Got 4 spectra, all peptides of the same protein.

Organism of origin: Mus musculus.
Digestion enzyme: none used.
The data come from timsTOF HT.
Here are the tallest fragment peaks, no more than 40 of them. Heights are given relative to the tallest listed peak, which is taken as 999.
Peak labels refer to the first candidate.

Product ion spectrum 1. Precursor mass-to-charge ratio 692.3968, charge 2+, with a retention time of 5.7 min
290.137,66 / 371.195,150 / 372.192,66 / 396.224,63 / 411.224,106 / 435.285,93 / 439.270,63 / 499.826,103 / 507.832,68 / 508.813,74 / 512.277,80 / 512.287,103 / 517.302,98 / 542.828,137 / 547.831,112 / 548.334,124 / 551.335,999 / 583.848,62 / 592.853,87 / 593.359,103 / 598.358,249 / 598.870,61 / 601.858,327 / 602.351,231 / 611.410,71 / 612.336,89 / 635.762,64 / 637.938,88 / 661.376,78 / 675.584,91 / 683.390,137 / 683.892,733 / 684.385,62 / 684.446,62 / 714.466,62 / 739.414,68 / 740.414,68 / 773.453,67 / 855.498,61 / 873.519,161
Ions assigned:
411.224 y3 +KTY
512.277 y4 +T
547.831 y9++
598.358 y10++ +T
290.137 b3 +TST
517.302 b5 +VK
773.453 b7 +KQ
551.335 b10++ +VTK
601.858 b11++ +T
371.195 b4-H2O
855.498 b8-NH3
542.828 b10-NH3++
592.853 b11-H2O++
683.390 precursor-H2O++
683.892 precursor-NH3++
548.334 y9++ 13C
593.359 b11-H2O++ 13C
Proposed sequence: TSTVKKQVTKTY
How sure: 0.99

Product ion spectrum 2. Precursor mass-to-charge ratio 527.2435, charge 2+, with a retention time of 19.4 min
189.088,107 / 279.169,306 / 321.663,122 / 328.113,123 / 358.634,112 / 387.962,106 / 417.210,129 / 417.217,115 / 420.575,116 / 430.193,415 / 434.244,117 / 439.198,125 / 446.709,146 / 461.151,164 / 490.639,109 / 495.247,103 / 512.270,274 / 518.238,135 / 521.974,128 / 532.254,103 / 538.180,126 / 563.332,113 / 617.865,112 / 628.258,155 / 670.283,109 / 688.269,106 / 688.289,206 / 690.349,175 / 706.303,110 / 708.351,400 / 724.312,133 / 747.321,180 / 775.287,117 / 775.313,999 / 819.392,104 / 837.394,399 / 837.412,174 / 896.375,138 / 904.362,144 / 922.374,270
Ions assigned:
279.169 y2 +FL
708.351 y6
837.394 y7 +E
461.151 b4
775.313 b7 +KGE
922.374 b8 +F
328.113 b3-H2O
628.258 b6-H2O
904.362 b8-H2O
189.088 a2
430.193 int(EDKG)
Proposed sequence: DTEDKGEFL
How sure: 0.99

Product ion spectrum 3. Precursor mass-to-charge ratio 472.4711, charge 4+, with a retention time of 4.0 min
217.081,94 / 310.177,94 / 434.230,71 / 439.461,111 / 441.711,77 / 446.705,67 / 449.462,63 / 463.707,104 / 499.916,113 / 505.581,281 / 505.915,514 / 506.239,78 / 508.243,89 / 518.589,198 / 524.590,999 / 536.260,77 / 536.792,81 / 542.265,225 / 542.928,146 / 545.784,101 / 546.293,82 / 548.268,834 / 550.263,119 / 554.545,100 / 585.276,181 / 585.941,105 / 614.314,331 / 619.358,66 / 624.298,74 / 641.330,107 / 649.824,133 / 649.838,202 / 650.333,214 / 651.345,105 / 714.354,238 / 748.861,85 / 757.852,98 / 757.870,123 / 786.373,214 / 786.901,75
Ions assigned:
619.358 y5
310.177 y5++
545.784 y9++
614.314 y10++ +H
649.838 y11++ +A
714.354 y12++ +E
757.870 y13++ +S
505.581 y13+++
786.373 y14++ +G
524.590 y14+++
548.268 y15+++ +A
748.861 y13-H2O++
217.081 a2
505.915 y13+++ 13C
Proposed sequence: DEAGSEAHREGETRNTK
How sure: 0.99

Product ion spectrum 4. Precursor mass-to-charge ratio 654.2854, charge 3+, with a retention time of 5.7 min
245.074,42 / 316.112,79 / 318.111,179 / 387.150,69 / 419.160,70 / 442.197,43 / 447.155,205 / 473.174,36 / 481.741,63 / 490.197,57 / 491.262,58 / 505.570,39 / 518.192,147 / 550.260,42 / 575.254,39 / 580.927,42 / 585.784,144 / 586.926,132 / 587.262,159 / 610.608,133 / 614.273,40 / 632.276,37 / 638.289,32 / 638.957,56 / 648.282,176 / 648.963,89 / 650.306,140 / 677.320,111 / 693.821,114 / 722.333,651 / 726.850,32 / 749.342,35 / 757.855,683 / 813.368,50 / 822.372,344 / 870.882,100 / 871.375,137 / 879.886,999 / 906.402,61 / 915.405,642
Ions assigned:
491.262 y4
677.320 y6 +GE
481.741 y8++ +RE
585.784 y10++ +AH
650.306 y11++ +E
693.821 y12++ +S
722.333 y13++ +G
757.855 y14++ +A
822.372 y15++ +E
879.886 y16++ +D
586.926 y16+++
915.405 y17++ +A
610.608 y17+++
318.111 b3 +MAD
447.155 b4 +E
518.192 b5 +A
749.342 y14-NH3++
813.368 y15-H2O++
870.882 y16-H2O++
871.375 y16-NH3++
906.402 y17-H2O++
419.160 a4
490.197 a5
648.282 precursor-H2O+++
316.112 int(ADE)
387.150 int(ADEA)
587.262 y16+++ 13C
Proposed sequence: MADEAGSEAHREGETRNT
How sure: 0.99

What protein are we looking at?
Fibrinogen alpha chain (Fga, E9PV24).

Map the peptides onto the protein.
DTEDKGEFL (21-29), TSTVKKQVTKTY (512-523), MADEAGSEAHREGETRNT (525-542), DEAGSEAHREGETRNTK (527-543).

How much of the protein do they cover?
40/789 residues (5%).